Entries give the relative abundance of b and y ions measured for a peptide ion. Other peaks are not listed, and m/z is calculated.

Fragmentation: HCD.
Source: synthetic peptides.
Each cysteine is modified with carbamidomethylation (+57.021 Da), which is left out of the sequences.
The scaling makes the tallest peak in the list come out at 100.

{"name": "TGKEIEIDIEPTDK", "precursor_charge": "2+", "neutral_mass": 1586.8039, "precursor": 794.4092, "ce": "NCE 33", "data": [[1301.647, 13, "y_11"], [1172.604, 17, "y_10"], [1128.578, 4, "b_10"], [1059.520, 21, "y_9"], [999.536, 3, "b_9"], [930.478, 15, "y_8"], [886.452, 7, "b_8"], [817.394, 17, "y_7"], [771.425, 5, "b_7"], [743.885, 2, "y_13(2+)"], [715.375, 8, "y_12(2+)"], [702.367, 13, "y_6"], [658.341, 10, "b_6"], [589.283, 13, "y_5"], [529.298, 18, "b_5"], [500.271, 2, "b_9(2+)"], [460.240, 100, "y_4"], [416.214, 52, "b_4"], [363.187, 7, "y_3"], [287.171, 17, "b_3"], [262.140, 16, "y_2"], [159.076, 2, "b_2"], [147.113, 7, "y_1"]]}

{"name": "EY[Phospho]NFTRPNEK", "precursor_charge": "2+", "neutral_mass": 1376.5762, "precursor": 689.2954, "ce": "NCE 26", "data": [[1231.478, 37, "b_9"], [1102.435, 8, "b_8"], [1005.511, 39, "y_8"], [891.340, 62, "b_6"], [744.400, 39, "y_6"], [643.352, 44, "y_5"], [634.191, 10, "b_4"], [624.774, 49, "y_9(2+)"], [503.259, 12, "y_8(2+)"], [487.251, 100, "y_4"], [487.122, 19, "b_3"], [373.080, 29, "b_2"], [147.113, 38, "y_1"]]}

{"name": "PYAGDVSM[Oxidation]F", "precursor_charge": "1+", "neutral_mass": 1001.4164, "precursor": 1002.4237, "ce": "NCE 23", "data": [[905.371, 13, "y_8"], [837.345, 43, "b_8"], [742.308, 45, "y_7"], [690.309, 42, "b_7"], [671.271, 19, "y_6"], [614.249, 5, "y_5"], [603.277, 100, "b_6"], [504.209, 53, "b_5"], [499.222, 7, "y_4"], [400.154, 14, "y_3"], [389.182, 8, "b_4"], [332.160, 5, "b_3"], [313.122, 11, "y_2"], [261.123, 3, "b_2"]]}

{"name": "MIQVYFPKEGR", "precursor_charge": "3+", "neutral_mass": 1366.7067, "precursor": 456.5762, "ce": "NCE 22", "data": [[995.531, 1, "y_8"], [896.462, 5, "y_7"], [733.399, 3, "y_6"], [618.840, 29, "y_10(2+)"], [586.331, 9, "y_5"], [562.298, 100, "y_9(2+)"], [498.269, 21, "y_8(2+)"], [448.735, 9, "y_7(2+)"], [373.190, 5, "b_3"], [367.203, 5, "y_6(2+)"], [293.669, 3, "y_5(2+)"], [245.132, 17, "b_2"], [232.140, 2, "y_2"]]}

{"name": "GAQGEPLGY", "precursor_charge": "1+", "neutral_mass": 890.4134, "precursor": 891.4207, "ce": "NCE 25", "data": [[763.362, 2, "y_7"], [710.347, 6, "b_8"], [653.325, 11, "b_7"], [635.304, 3, "y_6"], [578.282, 2, "y_5"], [540.241, 2, "b_6"], [449.239, 100, "y_4"], [443.188, 10, "b_5"], [352.187, 2, "y_3"], [314.146, 2, "b_4"], [257.124, 2, "b_3"]]}

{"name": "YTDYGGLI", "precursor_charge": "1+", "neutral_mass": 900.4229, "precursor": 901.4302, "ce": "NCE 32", "data": [[770.336, 7, "b_7"], [657.251, 16, "b_6"], [600.230, 4, "b_5"], [522.292, 4, "y_5"], [380.145, 100, "b_3"], [265.118, 36, "b_2"], [245.186, 10, "y_2"], [132.102, 4, "y_1"]]}

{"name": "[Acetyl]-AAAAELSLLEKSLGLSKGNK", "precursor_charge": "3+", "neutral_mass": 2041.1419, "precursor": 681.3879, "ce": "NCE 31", "data": [[1273.747, 2, "y_12"], [1226.663, 3, "b_12"], [1160.663, 3, "y_11"], [1031.621, 4, "y_10"], [965.054, 16, "y_19(2+)"], [948.525, 1, "b_19(2+)"], [929.536, 41, "y_18(2+)"], [903.526, 9, "y_9"], [894.017, 100, "y_17(2+)"], [882.493, 2, "b_9"], [858.499, 67, "y_16(2+)"], [816.494, 5, "y_8"], [793.977, 46, "y_15(2+)"], [737.435, 46, "y_14(2+)"], [703.410, 22, "y_7"], [693.919, 12, "y_13(2+)"], [656.325, 2, "b_7"], [646.388, 4, "y_6"], [637.377, 11, "y_12(2+)"], [580.835, 6, "y_11(2+)"], [569.293, 5, "b_6"], [533.304, 8, "y_5"], [516.314, 5, "y_10(2+)"], [456.209, 18, "b_5"], [446.272, 3, "y_4"], [408.751, 2, "y_8(2+)"], [352.208, 4, "y_7(2+)"], [327.166, 39, "b_4"], [323.698, 1, "y_6(2+)"], [318.177, 7, "y_3"], [261.156, 2, "y_2"], [256.129, 78, "b_3"], [185.092, 74, "b_2"], [147.113, 2, "y_1"]]}

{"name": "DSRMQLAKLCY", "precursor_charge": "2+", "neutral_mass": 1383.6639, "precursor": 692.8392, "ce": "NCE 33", "data": [[1043.567, 21, "b_9"], [930.483, 54, "b_8"], [802.388, 63, "b_7"], [767.412, 2, "y_6"], [731.350, 26, "b_6"], [654.328, 6, "y_5"], [635.326, 25, "y_10(2+)"], [618.266, 17, "b_5"], [602.302, 22, "b_10(2+)"], [583.291, 13, "y_4"], [522.287, 49, "b_9(2+)"], [490.208, 4, "b_4"], [465.745, 3, "b_8(2+)"], [455.196, 10, "y_3"], [401.697, 2, "b_7(2+)"], [366.179, 4, "b_6(2+)"], [359.167, 8, "b_3"], [342.112, 100, "y_2"], [309.637, 3, "b_5(2+)"], [203.066, 2, "b_2"], [182.081, 12, "y_1"]]}

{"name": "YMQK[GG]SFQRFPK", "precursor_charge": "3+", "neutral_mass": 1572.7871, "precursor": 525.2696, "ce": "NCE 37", "data": [[1151.632, 23, "y_8"], [909.494, 100, "y_7"], [822.462, 30, "y_6"], [705.869, 28, "y_10(2+)"], [675.394, 31, "y_5"], [640.349, 24, "y_9(2+)"], [576.320, 29, "y_8(2+)"], [547.335, 28, "y_4"], [455.251, 9, "y_7(2+)"], [423.170, 2, "b_3"], [411.735, 4, "y_6(2+)"], [391.234, 15, "y_3"], [295.111, 10, "b_2"], [244.166, 68, "y_2"], [147.113, 23, "y_1"]]}

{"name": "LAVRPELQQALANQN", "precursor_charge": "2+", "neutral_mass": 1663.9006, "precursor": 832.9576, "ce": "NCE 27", "data": [[1404.796, 35, "b_13"], [1381.718, 2, "y_12"], [1290.753, 78, "b_12"], [1225.617, 3, "y_11"], [1219.716, 100, "b_11"], [1106.632, 68, "b_10"], [1035.595, 38, "b_9"], [907.536, 32, "b_8"], [886.438, 2, "y_8"], [779.477, 17, "b_7"], [766.931, 62, "b_14(2+)"], [740.897, 1, "y_13(2+)"], [702.902, 11, "b_13(2+)"], [691.363, 2, "y_12(2+)"], [666.393, 12, "b_6"], [645.880, 24, "b_12(2+)"], [630.321, 8, "y_6"], [610.362, 29, "b_11(2+)"], [559.283, 17, "y_5"], [553.819, 99, "b_10(2+)"], [518.301, 35, "b_9(2+)"], [454.272, 3, "b_8(2+)"], [446.199, 28, "y_4"], [440.298, 27, "b_4"], [375.162, 47, "y_3"], [284.197, 2, "b_3"], [261.119, 47, "y_2"], [185.128, 8, "b_2"], [133.061, 4, "y_1"]]}

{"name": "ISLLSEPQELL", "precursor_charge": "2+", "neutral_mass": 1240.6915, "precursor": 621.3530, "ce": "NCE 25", "data": [[1110.604, 13, "b_10"], [997.520, 92, "b_9"], [928.499, 5, "y_8"], [868.477, 17, "b_8"], [815.415, 8, "y_7"], [740.419, 2, "b_7"], [728.383, 11, "y_6"], [643.366, 35, "b_6"], [599.340, 100, "y_5"], [514.324, 7, "b_5"], [502.287, 2, "y_4"], [427.292, 24, "b_4"], [374.229, 6, "y_3"], [314.207, 28, "b_3"], [245.186, 41, "y_2"], [201.123, 11, "b_2"], [132.102, 26, "y_1"]]}

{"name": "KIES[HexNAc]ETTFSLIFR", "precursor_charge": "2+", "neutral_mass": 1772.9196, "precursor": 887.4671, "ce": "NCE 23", "data": [[1532.748, 32, "y_11"], [1403.705, 53, "y_10"], [1113.594, 26, "y_9"], [984.551, 100, "y_8"], [883.504, 32, "y_7"], [782.456, 67, "y_6"], [635.388, 30, "y_5"], [435.271, 30, "y_3"], [371.229, 100, "b_3"], [322.187, 33, "y_2"], [242.186, 67, "b_2"], [175.119, 27, "y_1"]]}

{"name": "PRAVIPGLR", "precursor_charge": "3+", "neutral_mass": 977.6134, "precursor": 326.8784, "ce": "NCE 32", "data": [[555.361, 69, "y_5"], [442.277, 54, "y_4"], [441.288, 4, "y_8(2+)"], [424.267, 63, "b_4"], [345.224, 58, "y_3"], [325.198, 67, "b_3"], [288.203, 15, "y_2"], [278.184, 27, "y_5(2+)"], [254.161, 100, "b_2"], [221.642, 20, "y_4(2+)"], [212.637, 4, "b_4(2+)"], [175.119, 11, "y_1"], [163.103, 12, "b_3(2+)"], [127.584, 5, "b_2(2+)"]]}

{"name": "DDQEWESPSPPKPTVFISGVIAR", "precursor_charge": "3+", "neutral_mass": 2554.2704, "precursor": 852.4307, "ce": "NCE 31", "data": [[1568.916, 2, "y_15"], [1481.884, 8, "y_14"], [1384.831, 14, "y_13"], [1287.778, 4, "y_12"], [1159.683, 47, "y_11"], [1099.086, 10, "y_20(2+)"], [1062.631, 4, "y_10"], [1034.565, 27, "y_19(2+)"], [961.583, 4, "y_9"], [941.525, 20, "y_18(2+)"], [890.316, 3, "b_7"], [877.004, 26, "y_17(2+)"], [862.515, 18, "y_8"], [833.488, 19, "y_16(2+)"], [803.284, 5, "b_6"], [784.962, 7, "y_15(2+)"], [741.446, 100, "y_14(2+)"], [715.446, 10, "y_7"], [692.919, 3, "y_13(2+)"], [674.242, 5, "b_5"], [644.393, 5, "y_12(2+)"], [602.362, 19, "y_6"], [580.345, 3, "y_11(2+)"], [515.330, 8, "y_5"], [488.162, 18, "b_4"], [359.240, 3, "y_3"], [359.120, 14, "b_3"], [231.061, 11, "b_2"], [175.119, 5, "y_1"]]}